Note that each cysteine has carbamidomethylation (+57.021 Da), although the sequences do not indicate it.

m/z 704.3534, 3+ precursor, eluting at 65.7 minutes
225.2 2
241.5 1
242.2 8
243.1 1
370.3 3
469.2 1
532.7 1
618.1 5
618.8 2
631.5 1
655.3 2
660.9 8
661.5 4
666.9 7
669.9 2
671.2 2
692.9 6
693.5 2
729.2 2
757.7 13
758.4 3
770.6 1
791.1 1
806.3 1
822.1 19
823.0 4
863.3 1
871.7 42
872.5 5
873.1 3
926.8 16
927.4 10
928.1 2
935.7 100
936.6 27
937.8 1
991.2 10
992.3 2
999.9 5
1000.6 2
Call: IQQVEGDMFRFEEELLK
Estimated confidence: 99%
Modified residues: none | Molecular formula: C94H147N23O30S | Theoretical neutral mass: 2110.0405 Da | Backbone bonds with an ion: 6 of 16 | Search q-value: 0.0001 | From protein: Uncharacterized protein (Tb05.27M3.100, Q57Z82) | Protein positions: 166-182 | Protein's organism: Trypanosoma brucei | Measured neutral mass: 2110.038 Da | Residues the ladder does not order: D7-K17
Annotated peaks: 225.2 b2-17, 370.3 b3, 655.3 b6, 660.9 y16-18^3, 666.9 y16^3, 729.2 y11^2, 757.7 y12^2, 822.1 y13^2, 871.7 y14^2, 926.8 b15^2 or y15-18^2, 935.7 y15^2, 999.9 y16^2

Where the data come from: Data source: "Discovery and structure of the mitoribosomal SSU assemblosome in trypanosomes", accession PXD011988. Sample organism: Trypanosoma brucei brucei TREU927. Recorded for this sample: strain: TREU927; material: affinity-purified mitoribosomal small subunit assembly intermediate. Protease: trypsin. Mass spectrometer: LTQ Orbitrap Elite. MS2 resolution: low (0.5 m/z tolerance).